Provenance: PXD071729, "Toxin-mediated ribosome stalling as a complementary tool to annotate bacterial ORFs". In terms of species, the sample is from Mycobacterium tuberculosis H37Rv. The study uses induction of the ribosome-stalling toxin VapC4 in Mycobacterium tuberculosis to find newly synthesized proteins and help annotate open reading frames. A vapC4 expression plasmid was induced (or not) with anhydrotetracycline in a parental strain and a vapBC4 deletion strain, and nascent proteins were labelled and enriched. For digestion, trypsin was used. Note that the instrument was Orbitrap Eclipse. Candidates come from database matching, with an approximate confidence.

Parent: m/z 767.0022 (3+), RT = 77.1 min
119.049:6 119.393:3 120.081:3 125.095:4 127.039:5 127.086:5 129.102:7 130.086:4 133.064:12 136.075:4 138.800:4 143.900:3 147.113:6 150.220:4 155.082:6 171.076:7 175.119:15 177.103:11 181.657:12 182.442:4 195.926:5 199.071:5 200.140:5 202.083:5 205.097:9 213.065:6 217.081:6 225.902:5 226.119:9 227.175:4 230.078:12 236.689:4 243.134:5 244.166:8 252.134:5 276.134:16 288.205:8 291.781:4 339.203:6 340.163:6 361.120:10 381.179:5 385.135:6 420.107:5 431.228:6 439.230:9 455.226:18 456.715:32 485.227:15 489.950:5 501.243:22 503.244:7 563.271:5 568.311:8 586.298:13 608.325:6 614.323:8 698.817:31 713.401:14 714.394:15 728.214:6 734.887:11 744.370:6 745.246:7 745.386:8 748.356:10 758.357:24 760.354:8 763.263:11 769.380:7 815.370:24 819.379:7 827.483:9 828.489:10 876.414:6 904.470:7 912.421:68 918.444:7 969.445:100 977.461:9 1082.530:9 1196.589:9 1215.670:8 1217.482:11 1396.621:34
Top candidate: NDMDGTEPATANIGPGGDFTYR, probability 0.99
Modified residues: none; Elemental formula: C96H143N27O37S; Monoisotopic mass: 2297.9859 Da; Precursor mass error: -0.5 ppm; Explained intensity: 47%; Cleavages seen: 12 of 21; Protein match: Multicopper oxidase MmcO (mmcO, I6WZK7); Residues: 128-149; Taxon: Mycobacterium tuberculosis; Order not fixed by the main ion series: N1-D2, D4-E7, P8-A11, G17-D18, T20-Y21
Assigned peaks: y1 (175.12) | y3 (439.23) | y4 (586.30) | y6 (758.36) | y7 (815.37) | y8 (912.42) | y8^2 (456.72) | y9 (969.45) | y9^2 (485.23) | y10 (1082.53) | y11 (1196.59) | b2 (230.08) | b3 (361.12) | b7 (763.26) | b12 (1217.48) | y15-17^2 (760.35) | b7-18 (745.25) | a2 (202.08) | internal GP-28 (127.09) | internal GP (155.08) | internal PATAN (455.23) | internal PATANI (568.31) | immonium F (120.08) | immonium Y (136.08)